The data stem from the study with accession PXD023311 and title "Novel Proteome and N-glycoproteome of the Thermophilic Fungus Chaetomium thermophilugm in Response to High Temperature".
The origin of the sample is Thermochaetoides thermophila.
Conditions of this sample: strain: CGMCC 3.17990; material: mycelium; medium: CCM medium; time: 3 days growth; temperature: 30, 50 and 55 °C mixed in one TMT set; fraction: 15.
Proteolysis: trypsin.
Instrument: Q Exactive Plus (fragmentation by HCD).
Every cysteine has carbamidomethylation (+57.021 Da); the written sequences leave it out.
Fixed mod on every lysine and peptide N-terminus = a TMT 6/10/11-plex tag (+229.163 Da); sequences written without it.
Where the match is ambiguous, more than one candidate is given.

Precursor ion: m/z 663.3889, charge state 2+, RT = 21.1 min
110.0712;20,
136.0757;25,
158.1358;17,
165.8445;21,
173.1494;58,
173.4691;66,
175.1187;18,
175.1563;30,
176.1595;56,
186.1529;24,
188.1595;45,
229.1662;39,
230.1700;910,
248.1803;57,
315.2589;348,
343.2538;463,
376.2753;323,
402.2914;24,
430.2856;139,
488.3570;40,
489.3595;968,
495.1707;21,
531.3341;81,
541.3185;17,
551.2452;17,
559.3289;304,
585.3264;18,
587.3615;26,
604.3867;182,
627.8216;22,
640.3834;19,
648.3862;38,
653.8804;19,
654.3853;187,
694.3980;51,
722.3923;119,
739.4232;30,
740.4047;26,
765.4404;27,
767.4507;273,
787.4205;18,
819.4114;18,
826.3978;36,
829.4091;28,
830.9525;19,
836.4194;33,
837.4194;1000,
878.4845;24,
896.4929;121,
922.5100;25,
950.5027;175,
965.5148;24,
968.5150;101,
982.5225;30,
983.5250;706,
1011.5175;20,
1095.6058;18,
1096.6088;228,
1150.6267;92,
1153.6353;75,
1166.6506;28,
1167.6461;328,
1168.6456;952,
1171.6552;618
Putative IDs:
#1 ISEYDLK (confidence 99%)
Chemical formula: C55[13C]8H102N10[15N]2O18
Calculated mass: 1324.7644 Da
Intensity explained: 66%
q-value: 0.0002
Taxon: Chaetomium thermophilum
Observed mass: 1324.763 Da
Residues whose order the peaks leave open: none
Assigned peaks: 837.42 [b5] | 489.36 [y2] | 230.17 [intact tag] | 983.53 [y6] | 343.25 [b1] | 315.26 [a1] | 376.28 [y1] | 559.33 [b3] | 767.45 [y4] | 654.39 [precursor-H2O++] | 604.39 [y3] | 950.50 [b6] | 430.29 [b2] | 896.49 [y5] | 722.39 [b4] | 531.33 [a3] | 694.40 [a4] | 587.36 [y3-NH3] | 136.08 [imm(Y)] | 922.51 [a6] | 402.29 [a2] | 878.48 [y5-H2O] | 965.51 [y6-H2O] | 495.17 [int. SEYD] | 819.41 [b5-H2O] | 541.32 [b3-H2O]